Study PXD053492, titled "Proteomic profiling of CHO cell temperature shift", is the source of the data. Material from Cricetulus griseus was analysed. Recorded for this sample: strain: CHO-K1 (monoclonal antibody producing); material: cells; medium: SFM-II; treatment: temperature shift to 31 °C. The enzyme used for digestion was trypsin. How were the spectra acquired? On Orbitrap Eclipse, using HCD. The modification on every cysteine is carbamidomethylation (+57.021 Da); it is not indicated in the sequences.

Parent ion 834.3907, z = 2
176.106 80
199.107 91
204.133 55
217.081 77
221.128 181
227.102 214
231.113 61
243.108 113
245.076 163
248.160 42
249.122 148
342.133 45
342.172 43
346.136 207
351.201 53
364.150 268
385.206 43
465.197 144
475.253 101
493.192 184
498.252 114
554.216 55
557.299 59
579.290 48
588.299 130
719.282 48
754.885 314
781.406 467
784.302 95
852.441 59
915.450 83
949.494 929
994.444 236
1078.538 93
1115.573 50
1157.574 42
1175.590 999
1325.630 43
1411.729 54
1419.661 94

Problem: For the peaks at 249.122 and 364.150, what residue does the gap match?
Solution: The match is aspartate (D): gap 115.028, residue mass 115.027.

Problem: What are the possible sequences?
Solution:
- FTDEPEPAPSVSYTK (confident, 99%)

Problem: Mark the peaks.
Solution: 199.107 internal EP-CO, 217.081 internal TD, 221.128 a2, 227.102 internal EP, 231.113 b2-H2O, 245.076 internal DE, 248.160 y2, 249.122 b2, 346.136 b3-H2O, 364.150 b3, 465.197 a4, 475.253 y9^2+, 493.192 b4, 498.252 y4, 579.290 y11-H2O^2+, 588.299 y11^2+, 719.282 b6, 781.406 y7, 852.441 y8, 949.494 y9, 1078.538 y10, 1157.574 y11-H2O, 1175.590 y11, 1419.661 y13
Another precursor seems to contribute: TEGHEETPLPPAQSLTQEGGPAAGK (3+), giving 204.133 y2, 554.216 b5, 557.299 y7, 784.302 b7, 915.450 y10, 994.444 b9, 1115.573 y12